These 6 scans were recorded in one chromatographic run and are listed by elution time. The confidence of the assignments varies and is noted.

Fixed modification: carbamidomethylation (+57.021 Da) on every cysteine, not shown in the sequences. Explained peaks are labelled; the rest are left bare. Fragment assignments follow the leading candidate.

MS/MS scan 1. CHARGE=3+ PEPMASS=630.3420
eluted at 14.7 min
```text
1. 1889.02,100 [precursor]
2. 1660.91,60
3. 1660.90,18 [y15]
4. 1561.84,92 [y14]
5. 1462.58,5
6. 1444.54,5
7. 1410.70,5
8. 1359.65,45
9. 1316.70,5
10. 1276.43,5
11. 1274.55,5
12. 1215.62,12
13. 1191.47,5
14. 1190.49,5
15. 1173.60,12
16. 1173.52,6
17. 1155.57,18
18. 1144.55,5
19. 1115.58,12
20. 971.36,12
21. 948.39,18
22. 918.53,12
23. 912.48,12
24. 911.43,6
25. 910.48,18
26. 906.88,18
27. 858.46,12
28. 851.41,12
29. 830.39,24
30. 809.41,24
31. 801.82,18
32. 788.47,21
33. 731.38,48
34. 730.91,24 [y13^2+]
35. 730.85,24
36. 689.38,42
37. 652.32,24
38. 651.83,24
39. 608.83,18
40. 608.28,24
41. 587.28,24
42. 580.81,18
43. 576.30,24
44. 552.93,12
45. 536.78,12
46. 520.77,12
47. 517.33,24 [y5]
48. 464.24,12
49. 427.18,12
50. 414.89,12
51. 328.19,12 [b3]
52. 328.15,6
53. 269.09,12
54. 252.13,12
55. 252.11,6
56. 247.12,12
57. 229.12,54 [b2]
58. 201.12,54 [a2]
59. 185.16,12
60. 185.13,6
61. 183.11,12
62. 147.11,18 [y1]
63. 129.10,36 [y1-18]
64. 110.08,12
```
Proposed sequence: DLVTEDPSKHLHASIVK
Match confidence: 0.90
Backbone bonds with an ion: 5 of 16 | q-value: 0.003 | Stretches of unproven order: D1-L2, E5-H12, A13-V16

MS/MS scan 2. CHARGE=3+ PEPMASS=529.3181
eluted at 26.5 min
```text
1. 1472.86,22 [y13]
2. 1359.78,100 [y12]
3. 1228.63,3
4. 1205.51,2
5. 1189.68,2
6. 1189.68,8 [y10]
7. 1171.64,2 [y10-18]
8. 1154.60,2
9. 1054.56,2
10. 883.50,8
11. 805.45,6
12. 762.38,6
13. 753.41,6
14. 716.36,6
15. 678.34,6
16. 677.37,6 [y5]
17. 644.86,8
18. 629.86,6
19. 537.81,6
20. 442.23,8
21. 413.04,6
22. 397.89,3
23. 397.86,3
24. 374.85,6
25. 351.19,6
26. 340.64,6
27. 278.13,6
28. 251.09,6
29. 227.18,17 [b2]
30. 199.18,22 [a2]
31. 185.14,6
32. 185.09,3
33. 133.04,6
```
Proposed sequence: ILAVDVGLKFNQIR
Match confidence: 0.90
Backbone bonds with an ion: 4 of 13 | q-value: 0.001 | Stretches of unproven order: A3-V4, D5-K9, F10-R14

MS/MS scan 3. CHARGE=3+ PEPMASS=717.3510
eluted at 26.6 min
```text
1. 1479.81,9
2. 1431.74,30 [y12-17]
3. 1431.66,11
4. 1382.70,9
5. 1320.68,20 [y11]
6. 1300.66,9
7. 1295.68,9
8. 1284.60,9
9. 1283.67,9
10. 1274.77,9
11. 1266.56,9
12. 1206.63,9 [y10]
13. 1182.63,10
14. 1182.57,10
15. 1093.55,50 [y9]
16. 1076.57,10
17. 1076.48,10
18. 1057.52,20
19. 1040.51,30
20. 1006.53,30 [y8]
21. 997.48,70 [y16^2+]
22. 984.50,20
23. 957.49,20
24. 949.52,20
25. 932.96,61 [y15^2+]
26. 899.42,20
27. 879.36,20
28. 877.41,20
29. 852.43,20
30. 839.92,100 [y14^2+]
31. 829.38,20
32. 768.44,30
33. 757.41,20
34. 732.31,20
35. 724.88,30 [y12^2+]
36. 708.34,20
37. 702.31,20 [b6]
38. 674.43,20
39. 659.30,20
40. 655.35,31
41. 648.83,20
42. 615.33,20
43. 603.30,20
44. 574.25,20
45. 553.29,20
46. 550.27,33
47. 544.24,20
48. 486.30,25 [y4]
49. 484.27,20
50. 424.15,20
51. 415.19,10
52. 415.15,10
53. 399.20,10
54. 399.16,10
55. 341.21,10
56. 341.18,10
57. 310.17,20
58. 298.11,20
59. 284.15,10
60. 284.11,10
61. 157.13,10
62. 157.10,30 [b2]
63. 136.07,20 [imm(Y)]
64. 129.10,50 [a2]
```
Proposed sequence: GVEWTEQNLSDYLENPKK
Match confidence: 0.99
Backbone bonds with an ion: 9 of 17 | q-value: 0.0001 | Stretches of unproven order: G1-V2, T5-E6, D11-E14, N15-K18

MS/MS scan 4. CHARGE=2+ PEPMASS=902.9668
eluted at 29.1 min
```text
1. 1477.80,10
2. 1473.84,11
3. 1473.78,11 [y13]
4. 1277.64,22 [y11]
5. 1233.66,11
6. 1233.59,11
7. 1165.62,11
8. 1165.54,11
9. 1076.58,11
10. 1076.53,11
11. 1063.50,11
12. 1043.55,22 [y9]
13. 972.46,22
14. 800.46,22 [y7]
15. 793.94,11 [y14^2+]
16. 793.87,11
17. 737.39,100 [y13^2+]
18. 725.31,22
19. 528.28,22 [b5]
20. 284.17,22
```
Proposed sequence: MSLPVSFNEPTSLVQR
Match confidence: 0.90
Backbone bonds with an ion: 5 of 15 | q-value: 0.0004 | Stretches of unproven order: M1-S2, P4-V5, S6-F7, N8-E9, P10-R16

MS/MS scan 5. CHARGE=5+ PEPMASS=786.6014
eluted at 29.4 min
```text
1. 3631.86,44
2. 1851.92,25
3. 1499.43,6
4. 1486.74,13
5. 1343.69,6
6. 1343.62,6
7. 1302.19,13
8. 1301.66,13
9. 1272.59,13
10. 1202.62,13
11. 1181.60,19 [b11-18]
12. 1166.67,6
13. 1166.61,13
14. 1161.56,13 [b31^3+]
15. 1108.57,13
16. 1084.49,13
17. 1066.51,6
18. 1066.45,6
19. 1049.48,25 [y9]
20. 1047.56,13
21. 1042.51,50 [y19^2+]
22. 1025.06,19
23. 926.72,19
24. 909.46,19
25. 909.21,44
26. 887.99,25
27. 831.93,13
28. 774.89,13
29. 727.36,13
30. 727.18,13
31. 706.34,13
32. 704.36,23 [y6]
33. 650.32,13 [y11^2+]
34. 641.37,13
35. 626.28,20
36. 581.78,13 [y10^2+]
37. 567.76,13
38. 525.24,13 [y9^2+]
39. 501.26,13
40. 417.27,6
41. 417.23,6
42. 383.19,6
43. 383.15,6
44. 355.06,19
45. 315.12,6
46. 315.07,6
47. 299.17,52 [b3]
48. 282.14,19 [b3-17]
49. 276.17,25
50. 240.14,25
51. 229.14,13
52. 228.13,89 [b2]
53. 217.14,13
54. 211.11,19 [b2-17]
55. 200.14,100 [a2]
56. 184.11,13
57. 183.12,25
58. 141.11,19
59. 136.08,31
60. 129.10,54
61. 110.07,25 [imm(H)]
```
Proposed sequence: NLAPEVDNAKFEEIFKPFGPVTSVHLETDQEGKSR
Match confidence: 0.60

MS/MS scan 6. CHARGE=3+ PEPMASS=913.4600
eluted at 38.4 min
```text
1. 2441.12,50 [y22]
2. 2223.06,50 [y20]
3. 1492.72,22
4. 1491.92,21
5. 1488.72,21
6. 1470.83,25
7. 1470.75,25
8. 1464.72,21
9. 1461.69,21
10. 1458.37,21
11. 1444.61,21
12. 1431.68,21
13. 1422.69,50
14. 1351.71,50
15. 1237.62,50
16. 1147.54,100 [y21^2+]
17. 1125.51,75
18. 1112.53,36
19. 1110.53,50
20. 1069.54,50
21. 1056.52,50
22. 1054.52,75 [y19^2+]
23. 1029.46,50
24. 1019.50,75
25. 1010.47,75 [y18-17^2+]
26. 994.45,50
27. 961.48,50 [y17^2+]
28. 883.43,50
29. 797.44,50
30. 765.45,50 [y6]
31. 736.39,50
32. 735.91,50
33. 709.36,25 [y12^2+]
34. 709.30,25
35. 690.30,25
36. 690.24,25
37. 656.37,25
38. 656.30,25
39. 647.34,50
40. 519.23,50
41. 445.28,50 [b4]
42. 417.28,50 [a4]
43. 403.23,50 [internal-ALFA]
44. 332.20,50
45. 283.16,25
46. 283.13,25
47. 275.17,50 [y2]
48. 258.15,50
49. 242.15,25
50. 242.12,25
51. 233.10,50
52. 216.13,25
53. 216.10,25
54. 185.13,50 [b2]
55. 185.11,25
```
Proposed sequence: LALFADADGATQFSDAEHLITYLQK
Match confidence: 0.90
Backbone bonds with an ion: 9 of 24 | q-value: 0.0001 | Stretches of unproven order: L1-A2, A7-D8, G9-F13, S14-L19, I20-L23, Q24-K25

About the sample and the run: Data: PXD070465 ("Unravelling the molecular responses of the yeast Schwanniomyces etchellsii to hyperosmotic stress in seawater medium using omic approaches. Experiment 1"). Schwanniomyces etchellsii was grown in freshwater-based (YPD) or seawater-based (SW-YPD) medium and sampled at different growth stages. Proteomes were compared to find molecular features behind its halotolerance. The sample: organism: Schwanniomyces etchellsii; strain: CECT 11406; material: yeast cells. The proteins had been digested by trypsin. The instrument in this experiment was TripleTOF 6600+.